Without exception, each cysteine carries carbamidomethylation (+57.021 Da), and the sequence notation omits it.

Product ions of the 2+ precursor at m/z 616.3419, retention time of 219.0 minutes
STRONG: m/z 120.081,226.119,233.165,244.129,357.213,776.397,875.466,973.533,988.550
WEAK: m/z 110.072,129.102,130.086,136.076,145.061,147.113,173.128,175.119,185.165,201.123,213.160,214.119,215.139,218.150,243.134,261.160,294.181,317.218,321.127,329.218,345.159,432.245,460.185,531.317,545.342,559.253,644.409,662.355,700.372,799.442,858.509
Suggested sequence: [Carbamyl]-TVIVNMVDVAK
Reliability: very high, 99%
Chemical formula: C53H94N14O17S
Mass error: +4.1 ppm
Precursor neutral mass: 1230.669 Da
Identified fragments:
| m/z | ion |
|---|---|
| 147.113 | y1 |
| 218.150 | y2 |
| 317.218 | y3 |
| 432.245 | y4 |
| 531.317 | y5 |
| 662.355 | y6 |
| 776.397 | y7 |
| 875.466 | y8 |
| 988.550 | y9 |
| 145.061 | b1 |
| 244.129 | b2 |
| 357.213 | b3 |
| 129.102 | y1-H2O |
| 130.086 | y1-NH3 |
| 201.123 | y2-NH3 |
| 226.119 | b2-H2O |
| 329.218 | a3 |
| 185.165 | VI-CO internal |
| 213.160 | VI internal |
| 214.119 | VN internal |
| 345.159 | VNM internal |
| 460.185 | NMVD internal |

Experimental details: Sampled organism(s): Homo sapiens. Conditions of this sample: material: cell line; strain: SNU119. Protease for the digest: trypsin. Precursors were fragmented using HCD.